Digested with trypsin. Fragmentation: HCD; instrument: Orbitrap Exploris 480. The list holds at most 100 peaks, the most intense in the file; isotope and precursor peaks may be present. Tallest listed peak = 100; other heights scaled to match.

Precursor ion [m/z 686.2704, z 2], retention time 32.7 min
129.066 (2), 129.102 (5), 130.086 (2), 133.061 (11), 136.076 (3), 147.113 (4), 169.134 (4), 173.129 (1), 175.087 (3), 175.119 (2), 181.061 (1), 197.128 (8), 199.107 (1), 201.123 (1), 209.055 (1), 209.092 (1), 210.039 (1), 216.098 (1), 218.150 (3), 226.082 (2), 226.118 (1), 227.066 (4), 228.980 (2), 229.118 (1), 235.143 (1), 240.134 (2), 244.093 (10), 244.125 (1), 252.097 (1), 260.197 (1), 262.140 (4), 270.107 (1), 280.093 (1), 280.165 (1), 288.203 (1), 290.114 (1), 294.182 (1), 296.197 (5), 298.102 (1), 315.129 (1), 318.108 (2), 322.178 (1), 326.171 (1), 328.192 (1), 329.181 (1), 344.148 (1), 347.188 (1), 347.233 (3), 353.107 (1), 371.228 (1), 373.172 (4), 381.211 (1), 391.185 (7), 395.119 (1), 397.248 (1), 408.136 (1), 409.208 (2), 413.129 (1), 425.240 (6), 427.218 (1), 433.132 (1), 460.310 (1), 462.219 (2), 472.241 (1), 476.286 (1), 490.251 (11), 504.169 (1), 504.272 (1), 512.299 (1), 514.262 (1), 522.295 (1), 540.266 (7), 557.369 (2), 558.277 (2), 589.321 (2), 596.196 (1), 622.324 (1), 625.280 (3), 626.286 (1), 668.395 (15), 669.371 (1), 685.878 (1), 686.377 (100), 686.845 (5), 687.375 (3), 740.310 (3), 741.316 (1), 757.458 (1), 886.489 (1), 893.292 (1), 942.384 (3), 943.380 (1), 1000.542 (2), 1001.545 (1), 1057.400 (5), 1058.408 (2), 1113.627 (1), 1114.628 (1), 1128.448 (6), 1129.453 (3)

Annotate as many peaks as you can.
147.113 y1, 218.150 y2, 347.188 y3, 462.219 y4, 625.280 y5, 740.310 y6, 942.384 y7, 1128.448 y9, 244.093 b2, 315.129 b3, 129.102 y1-H2O, 130.086 y1-NH3, 201.123 y2-NH3, 329.181 y3-H2O, 226.082 b2-H2O, 227.066 b2-NH3, 298.102 b3-NH3, 413.129 b4-NH3, 893.292 b7-NH3, 216.098 a2, 433.132 DW[+15.9949]D internal, 504.169 ADW[+15.9949]D internal, 596.196 DW[+15.9949]DY internal, 136.076 imm. Y, 626.286 y5 iso1, 741.316 y6 iso1, 943.380 y7 iso1, 1129.453 y9 iso1

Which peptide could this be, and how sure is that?
1. DQADW[+15.9949]DYDEAK | fairly confident

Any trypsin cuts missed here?
Zero missed sites.

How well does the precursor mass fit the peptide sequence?
The computed m/z is 686.2704; the error is therefore 0.0 ppm.